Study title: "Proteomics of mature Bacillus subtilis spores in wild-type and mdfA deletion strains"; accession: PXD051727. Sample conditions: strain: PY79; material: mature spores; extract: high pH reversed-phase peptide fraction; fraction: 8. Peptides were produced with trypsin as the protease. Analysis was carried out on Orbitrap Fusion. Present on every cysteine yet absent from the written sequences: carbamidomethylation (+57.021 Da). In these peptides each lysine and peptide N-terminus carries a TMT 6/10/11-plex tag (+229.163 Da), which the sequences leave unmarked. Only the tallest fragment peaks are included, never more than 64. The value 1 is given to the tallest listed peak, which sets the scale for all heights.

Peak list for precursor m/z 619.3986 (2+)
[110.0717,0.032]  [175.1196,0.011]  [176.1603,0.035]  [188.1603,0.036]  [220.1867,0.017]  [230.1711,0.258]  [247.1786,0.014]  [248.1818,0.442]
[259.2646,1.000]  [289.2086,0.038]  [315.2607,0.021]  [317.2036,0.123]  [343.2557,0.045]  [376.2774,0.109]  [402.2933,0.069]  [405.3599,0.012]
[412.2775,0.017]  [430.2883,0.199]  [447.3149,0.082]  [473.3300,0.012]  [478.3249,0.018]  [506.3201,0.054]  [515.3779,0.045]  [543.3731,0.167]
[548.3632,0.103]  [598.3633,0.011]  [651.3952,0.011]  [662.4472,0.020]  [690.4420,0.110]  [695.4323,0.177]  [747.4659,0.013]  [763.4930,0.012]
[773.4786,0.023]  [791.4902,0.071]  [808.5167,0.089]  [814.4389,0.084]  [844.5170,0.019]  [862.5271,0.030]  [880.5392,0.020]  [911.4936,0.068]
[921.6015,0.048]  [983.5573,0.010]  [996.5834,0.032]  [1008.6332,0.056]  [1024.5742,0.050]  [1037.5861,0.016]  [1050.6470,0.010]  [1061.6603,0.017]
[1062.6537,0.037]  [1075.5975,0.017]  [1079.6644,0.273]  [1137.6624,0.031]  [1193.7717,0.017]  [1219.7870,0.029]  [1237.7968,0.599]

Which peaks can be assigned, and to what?
376.28 -> y_1 +K, 447.31 -> y_2 +A, 548.36 -> y_3 +T, 695.43 -> y_4 +F, 808.52 -> y_5 +I, 921.60 -> y_6 +L, 317.20 -> b_1 +S, 430.29 -> b_2 +L, 543.37 -> b_3 +I, 690.44 -> b_4 +F, 791.49 -> b_5 +T, 862.53 -> b_6 +A, 412.28 -> b_2-18, 773.48 -> b_5-18, 844.52 -> b_6-18, 289.21 -> a_1, 402.29 -> a_2, 515.38 -> a_3, 662.45 -> a_4, 763.49 -> a_5, 1237.80 -> precursor, 230.17 -> cleaved tag

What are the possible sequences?
SLIFTAK
Confidence: 0.90
Alternative assignments: SILFTAK (confidence 0.05)

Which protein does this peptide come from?
Trigger factor (tig, P80698), residues 103 to 109.

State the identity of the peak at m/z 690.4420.
The peak at m/z 690.4420 is the ion b_4, which here means the first 4 residues (SLIF), charge 1+.

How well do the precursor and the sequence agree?
m/z calculated: 619.3997. Resulting error: -1.7 ppm.

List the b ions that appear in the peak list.
b1, b2, b3, b4, b5 and b6.